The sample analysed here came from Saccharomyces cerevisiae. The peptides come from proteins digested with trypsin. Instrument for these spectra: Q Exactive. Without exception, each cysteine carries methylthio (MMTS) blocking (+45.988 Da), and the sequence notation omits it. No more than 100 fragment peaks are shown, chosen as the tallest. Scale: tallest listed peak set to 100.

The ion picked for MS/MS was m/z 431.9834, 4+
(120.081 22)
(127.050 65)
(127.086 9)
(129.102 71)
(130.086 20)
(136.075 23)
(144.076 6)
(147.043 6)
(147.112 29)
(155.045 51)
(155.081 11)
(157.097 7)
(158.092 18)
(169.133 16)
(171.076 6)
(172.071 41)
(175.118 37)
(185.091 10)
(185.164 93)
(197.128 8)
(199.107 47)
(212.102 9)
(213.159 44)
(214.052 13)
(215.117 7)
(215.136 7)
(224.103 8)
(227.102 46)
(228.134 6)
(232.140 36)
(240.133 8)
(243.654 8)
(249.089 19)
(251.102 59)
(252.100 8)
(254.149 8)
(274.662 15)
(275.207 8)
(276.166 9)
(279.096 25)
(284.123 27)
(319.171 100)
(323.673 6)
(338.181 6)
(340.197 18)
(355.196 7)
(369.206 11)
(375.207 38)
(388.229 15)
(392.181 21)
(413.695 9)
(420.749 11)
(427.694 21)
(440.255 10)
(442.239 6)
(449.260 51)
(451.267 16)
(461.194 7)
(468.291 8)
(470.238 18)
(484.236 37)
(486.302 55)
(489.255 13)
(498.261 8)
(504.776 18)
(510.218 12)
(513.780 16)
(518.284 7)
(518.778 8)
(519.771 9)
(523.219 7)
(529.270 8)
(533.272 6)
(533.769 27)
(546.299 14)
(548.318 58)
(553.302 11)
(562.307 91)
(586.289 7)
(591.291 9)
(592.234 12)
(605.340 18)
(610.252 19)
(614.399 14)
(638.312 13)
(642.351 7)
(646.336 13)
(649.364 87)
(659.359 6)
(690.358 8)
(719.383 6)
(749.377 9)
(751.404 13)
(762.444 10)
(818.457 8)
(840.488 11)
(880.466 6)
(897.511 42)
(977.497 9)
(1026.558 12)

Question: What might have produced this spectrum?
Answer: TM[+15.9949]KPDQHLVINISGR
P(correct): 99%
Not ruled out: none found

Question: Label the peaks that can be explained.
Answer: y1 +R (175.118); y2 +G (232.140); y3 +S (319.171); y5 +NI (546.299); b2 +TM[+15.9949] (249.089); b7 2+ (427.694); b8 2+ +L (484.236); b9 2+ +V (533.769); y1-NH3 (158.092); y5-NH3 (529.270); y6-NH3 (642.351); b2-CH4SO (185.091)